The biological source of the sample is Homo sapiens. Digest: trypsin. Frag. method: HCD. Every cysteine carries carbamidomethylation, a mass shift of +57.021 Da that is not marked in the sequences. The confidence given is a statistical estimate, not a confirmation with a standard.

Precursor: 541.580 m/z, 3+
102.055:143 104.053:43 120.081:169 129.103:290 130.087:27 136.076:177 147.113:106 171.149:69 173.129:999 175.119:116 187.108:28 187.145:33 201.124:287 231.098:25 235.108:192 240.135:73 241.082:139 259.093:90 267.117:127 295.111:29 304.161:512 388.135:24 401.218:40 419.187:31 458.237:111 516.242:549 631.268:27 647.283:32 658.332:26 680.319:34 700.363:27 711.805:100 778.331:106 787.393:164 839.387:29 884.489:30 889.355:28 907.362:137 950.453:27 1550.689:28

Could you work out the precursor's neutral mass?
It is 1621.718 Da, since (m/z − 1.00728) × 3 gives that value.

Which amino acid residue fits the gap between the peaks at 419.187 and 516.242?
The two peaks differ by 97.055; this matches proline (P), residue mass 97.053.

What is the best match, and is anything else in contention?
SLEEEEKFDPN(deam)ER [confident, 99%]

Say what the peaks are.
Imm-E (102.055) | Imm-F (120.081) | a2 (173.129) | y1 (175.119) | b2 (201.124) | int EE-CO (231.098) | int EE-H2O (241.082) | int EE (259.093) | y2 (304.161) | int EEE (388.135) | y3 (419.187) | y4 (516.242) | y5 (631.268) | y10++ (647.283) | y11++ (711.805) | y6 (778.331)

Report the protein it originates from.
ATP-dependent RNA helicase DHX29 (DHX29, Q7Z478), residues 251 to 263.

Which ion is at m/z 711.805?
Identity of m/z 711.805: y11++ - the last 11 residues (EEEEKFDPNER), charge 2+.